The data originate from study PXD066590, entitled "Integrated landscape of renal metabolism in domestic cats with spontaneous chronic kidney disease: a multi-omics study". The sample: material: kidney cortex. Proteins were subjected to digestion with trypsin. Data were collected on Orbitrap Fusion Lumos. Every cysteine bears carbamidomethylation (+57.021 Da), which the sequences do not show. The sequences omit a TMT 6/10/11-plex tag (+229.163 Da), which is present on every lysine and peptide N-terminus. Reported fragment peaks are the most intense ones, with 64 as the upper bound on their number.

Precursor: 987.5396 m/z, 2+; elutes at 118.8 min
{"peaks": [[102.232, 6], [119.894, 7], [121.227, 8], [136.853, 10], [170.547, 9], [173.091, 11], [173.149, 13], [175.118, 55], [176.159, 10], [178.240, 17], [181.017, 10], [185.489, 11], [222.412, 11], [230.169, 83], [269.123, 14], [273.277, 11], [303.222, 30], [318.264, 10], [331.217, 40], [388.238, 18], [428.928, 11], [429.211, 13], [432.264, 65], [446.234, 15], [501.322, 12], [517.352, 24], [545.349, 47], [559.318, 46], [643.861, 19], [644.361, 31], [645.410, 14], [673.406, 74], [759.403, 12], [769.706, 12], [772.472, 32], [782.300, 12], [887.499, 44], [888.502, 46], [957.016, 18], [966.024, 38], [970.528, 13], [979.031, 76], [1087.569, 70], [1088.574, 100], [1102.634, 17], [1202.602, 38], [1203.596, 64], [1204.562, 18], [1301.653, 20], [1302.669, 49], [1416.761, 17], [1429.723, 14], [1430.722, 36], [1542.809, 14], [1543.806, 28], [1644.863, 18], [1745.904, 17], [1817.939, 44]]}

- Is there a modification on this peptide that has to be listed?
  No.

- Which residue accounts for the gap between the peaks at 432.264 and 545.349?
  The spacing comes out at 113.085. That corresponds to leucine or isoleucine (L/I), residue mass 113.084.

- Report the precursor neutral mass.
  Evaluating 2 × (m/z − 1.00728) gives 1973.065 Da.

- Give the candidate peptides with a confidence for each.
  TTLQVDTLNAELAAER
Reliability: near certain
Lower-ranked matches: none close

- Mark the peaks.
  175.118 = y1; 230.169 = whole tag; 303.222 = a1; 331.217 = b1; 429.211 = y4-17; 432.264 = b2; 446.234 = y4; 517.352 = a3; 545.349 = b3; 559.318 = y5; 645.410 = a4; 673.406 = b4; 759.403 = y7; 772.472 = b5; 887.499 = b6; 888.502 = b6 M+1; 970.528 = b7-18; 1087.569 = y10; 1202.602 = y11; 1301.653 = y12; 1429.723 = y13; 1542.809 = y14